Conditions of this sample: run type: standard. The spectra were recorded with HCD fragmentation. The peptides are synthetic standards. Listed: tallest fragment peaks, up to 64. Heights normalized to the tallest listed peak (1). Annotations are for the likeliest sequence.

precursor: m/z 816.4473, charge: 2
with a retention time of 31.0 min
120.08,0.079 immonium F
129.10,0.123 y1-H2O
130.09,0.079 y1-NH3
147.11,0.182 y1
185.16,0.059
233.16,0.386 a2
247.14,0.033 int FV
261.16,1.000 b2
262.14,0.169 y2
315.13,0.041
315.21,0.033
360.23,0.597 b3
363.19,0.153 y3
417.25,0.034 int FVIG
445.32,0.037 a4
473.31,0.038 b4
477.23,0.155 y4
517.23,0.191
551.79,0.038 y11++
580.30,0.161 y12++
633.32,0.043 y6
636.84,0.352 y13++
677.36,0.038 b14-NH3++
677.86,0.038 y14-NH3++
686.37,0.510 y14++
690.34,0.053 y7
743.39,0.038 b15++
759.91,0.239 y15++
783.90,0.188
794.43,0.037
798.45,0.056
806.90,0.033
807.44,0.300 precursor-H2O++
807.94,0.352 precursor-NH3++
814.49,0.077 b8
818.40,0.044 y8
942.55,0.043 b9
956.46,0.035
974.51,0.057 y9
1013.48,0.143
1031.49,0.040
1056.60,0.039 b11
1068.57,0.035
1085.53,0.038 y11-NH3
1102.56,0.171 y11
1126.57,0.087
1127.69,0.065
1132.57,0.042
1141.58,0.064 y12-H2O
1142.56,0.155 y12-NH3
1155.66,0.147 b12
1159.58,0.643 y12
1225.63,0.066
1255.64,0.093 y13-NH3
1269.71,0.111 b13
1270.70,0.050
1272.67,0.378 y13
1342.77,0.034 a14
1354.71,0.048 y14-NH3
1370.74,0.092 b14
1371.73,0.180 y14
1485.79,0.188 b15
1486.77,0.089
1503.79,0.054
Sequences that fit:
- LFVIGGARQGGVNTDK [0.99]
PTMs: none | Formula: C71H118N22O22 | Calculated monoisotopic mass: 1630.8791 Da | Error: +0.6 ppm | Share of listed intensity explained: 85% | Neutral mass: 1630.880 Da